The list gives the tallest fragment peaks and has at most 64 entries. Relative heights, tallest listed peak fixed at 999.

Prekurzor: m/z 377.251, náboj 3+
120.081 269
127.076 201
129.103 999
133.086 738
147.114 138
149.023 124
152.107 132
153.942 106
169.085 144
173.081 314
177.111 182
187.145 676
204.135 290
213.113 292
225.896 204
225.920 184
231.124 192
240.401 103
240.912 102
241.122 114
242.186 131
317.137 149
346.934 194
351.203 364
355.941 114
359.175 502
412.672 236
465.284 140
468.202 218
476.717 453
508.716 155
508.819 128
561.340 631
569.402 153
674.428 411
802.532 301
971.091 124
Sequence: LTLKLPLFGK [near certain]
PTMs: none
Chemical formula: C56H96N12O12
Monoisotopic mass: 1128.7271 Da
Explained intensity: 44%
Cleavages seen: 7 of 9
Measured neutral mass: 1128.731 Da
Residues the ladder does not order: T2-L3, P6-L7
Peak identities:
129.103 → y1-H2O
187.145 → a2
561.340 → y5
674.428 → y6
351.203 → y3
802.532 → y7
204.135 → y2
120.081 → imm F
569.402 → b5
147.114 → y1
508.819 → y9²⁺

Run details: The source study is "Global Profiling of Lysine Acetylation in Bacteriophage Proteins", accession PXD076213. For digestion, trypsin was used. Acquired on Q Exactive HF with HCD.